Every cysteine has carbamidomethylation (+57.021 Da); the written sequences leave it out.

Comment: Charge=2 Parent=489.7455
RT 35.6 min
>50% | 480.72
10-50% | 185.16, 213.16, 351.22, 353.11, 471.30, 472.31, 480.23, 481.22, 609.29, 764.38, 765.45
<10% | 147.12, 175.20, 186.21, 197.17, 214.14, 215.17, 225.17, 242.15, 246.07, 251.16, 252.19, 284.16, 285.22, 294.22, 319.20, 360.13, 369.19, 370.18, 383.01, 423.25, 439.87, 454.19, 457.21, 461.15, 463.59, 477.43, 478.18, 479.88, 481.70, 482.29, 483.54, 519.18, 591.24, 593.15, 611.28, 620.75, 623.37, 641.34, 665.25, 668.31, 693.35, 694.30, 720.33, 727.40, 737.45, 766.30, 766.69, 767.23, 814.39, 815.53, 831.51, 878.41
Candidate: QLQEEGFK
Posterior probability: 0.99
Mods: none; Formula: C43H67N11O15; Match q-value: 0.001; Source protein: UTP--glucose-1-phosphate uridylyltransferase (AB1Y20_007697, A0AB34IXM8); Position in protein: 217-224; Species: Prymnesium parvum; Order not fixed by the main ion series: Q1-L2
Ions assigned: 147.12 is y_1 | 225.17 is b_2-NH3 | 242.15 is b_2 | 294.22 is y_2 | 351.22 is y_3 | 353.11 is b_3-NH3 | 369.19 is y_6²⁺ | 370.18 is b_3 | 471.30 is a_4 | 480.23 is y_4 | 480.72 is precursor-H2O²⁺ | 591.24 is y_5-H2O | 609.29 is y_5 | 720.33 is y_6-NH3 | 737.45 is y_6

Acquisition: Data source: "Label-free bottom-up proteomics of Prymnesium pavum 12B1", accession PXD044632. The sample material stems from Prymnesium parvum. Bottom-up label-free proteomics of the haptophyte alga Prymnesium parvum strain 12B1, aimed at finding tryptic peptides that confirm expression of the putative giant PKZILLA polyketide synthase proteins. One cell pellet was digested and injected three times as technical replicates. Sample conditions: strain: 12B1; material: lyophilized cell pellet; extract: tryptic peptides (urea/SDS lysate). The digest was prepared with trypsin. These are CID spectra acquired on Orbitrap Fusion. The fragment scans are low resolution (about ±0.5 m/z).